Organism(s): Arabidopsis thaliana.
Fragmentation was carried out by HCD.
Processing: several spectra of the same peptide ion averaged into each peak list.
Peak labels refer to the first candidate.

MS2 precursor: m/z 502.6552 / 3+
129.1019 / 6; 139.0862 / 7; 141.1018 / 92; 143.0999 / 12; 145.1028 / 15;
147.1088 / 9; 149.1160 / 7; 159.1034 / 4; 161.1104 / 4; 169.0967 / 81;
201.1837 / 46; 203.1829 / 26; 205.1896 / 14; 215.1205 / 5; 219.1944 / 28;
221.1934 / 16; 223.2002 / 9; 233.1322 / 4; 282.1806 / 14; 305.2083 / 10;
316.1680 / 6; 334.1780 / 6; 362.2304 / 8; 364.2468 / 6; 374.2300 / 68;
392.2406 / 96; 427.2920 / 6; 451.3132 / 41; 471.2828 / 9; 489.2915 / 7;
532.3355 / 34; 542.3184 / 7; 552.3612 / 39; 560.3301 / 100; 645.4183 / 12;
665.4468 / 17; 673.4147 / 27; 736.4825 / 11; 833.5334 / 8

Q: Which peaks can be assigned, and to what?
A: 451.3132 -> y1+ | 552.3612 -> y2+ | 665.4468 -> y3+ | 736.4825 -> y4+ | 833.5334 -> y5+ | 392.2406 -> b1+ | 489.2915 -> b2+ | 560.3301 -> b3+ | 673.4147 -> b4+ | 471.2828 -> b2-H2O+ | 542.3184 -> b3-H2O+ | 364.2468 -> a1+ | 532.3355 -> a3+ | 645.4183 -> a4+ | 141.1018 -> internal PA-CO | 169.0967 -> internal PA | 282.1806 -> internal PAI | 305.2083 -> intact tag

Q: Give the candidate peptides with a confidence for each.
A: [+304.2054]-SPAIPALTK[+304.2054]
Posterior probability: 99%
Lower-ranked matches: none in contention